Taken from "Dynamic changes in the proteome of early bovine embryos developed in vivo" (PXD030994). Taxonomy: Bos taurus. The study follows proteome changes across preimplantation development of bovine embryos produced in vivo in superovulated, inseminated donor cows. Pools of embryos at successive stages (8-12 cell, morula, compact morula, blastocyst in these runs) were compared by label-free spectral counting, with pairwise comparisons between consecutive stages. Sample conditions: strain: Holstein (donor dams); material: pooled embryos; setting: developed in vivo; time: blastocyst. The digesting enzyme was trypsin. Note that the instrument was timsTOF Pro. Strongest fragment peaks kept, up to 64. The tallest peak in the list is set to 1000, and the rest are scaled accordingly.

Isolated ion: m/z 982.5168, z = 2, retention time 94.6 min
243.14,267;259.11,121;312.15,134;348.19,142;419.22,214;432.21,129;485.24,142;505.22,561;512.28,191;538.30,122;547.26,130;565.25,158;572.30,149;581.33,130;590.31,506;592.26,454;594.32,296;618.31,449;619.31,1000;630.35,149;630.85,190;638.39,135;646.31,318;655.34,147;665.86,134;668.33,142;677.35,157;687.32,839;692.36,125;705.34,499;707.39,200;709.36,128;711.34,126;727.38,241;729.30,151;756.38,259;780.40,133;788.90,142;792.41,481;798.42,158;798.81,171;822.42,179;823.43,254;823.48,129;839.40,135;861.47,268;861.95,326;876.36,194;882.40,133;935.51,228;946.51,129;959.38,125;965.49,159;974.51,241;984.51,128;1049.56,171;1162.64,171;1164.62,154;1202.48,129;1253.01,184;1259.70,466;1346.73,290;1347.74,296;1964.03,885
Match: LEFDISPLNLDIGQVYK
Est. probability: 0.99
Molecular formula: C91H142N20O28; Calculated monoisotopic mass: 1963.0302 Da; Mass error: -5.7 ppm; Share of listed intensity explained: 41%; Species: Bos taurus; Precursor neutral mass: 1963.019 Da
Peaks accounted for:
243.14,267 "b2";259.11,121 "unknown";312.15,134 "unknown";348.19,142 "unknown";419.22,214 "unknown";432.21,129 "unknown";485.24,142 "unknown";505.22,561 "b4";512.28,191 "unknown";538.30,122 "unknown";547.26,130 "unknown";565.25,158 "unknown";572.30,149 "unknown";581.33,130 "unknown";590.31,506 "unknown";592.26,454 "unknown";594.32,296 "y5";618.31,449 "b5";619.31,1000 "unknown";630.35,149 "y11^2+";630.85,190 "y11^2+ 13C";638.39,135 "unknown";646.31,318 "unknown";655.34,147 "unknown";665.86,134 "unknown";668.33,142 "unknown";677.35,157 "a6";687.32,839 "b6-18";692.36,125 "unknown";705.34,499 "b6";707.39,200 "unknown";709.36,128 "unknown";711.34,126 "unknown";727.38,241 "unknown";729.30,151 "unknown";756.38,259 "unknown";780.40,133 "unknown";788.90,142 "unknown";792.41,481 "unknown";798.42,158 "unknown";798.81,171 "unknown";822.42,179 "y7";823.43,254 "unknown";823.48,129 "unknown";839.40,135 "unknown";861.47,268 "y15^2+";861.95,326 "unknown";876.36,194 "unknown";882.40,133 "unknown";935.51,228 "y8";946.51,129 "unknown";959.38,125 "unknown";965.49,159 "unknown";974.51,241 "unknown";984.51,128 "unknown";1049.56,171 "y9";1162.64,171 "y10";1164.62,154 "unknown";1202.48,129 "unknown";1253.01,184 "unknown";1259.70,466 "y11";1346.73,290 "y12";1347.74,296 "y12 13C";1964.03,885 "parent"